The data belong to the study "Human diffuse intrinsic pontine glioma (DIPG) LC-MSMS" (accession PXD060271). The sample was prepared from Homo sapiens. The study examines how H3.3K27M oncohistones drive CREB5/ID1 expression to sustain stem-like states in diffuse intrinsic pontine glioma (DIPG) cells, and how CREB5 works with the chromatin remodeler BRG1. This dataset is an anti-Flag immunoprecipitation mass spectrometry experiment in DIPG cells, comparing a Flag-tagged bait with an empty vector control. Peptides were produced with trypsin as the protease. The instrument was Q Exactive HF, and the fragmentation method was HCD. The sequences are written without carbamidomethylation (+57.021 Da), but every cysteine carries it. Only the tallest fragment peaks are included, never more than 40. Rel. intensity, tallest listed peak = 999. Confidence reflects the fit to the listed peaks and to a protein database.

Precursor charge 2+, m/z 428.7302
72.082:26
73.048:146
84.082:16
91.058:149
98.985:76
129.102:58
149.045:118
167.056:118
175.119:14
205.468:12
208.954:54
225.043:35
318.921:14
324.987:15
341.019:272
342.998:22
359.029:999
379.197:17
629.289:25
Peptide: VKDTHEK
Estimated confidence: fairly confident
Modifications: none | Chemical formula: C36H61N11O13 | Mass error: +1.0 ppm | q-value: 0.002 | From protein: Protein SON (SON, P18583) | Position in protein: 1796-1802 | Organism: Homo sapiens | Observed mass: 855.446 Da | Order not shown by the fragments: D3-K7
Fragment matches:
72.082,V immonium
84.082,K-NH3 immonium
129.102,y1-H2O
379.197,y6^2+
629.289,y5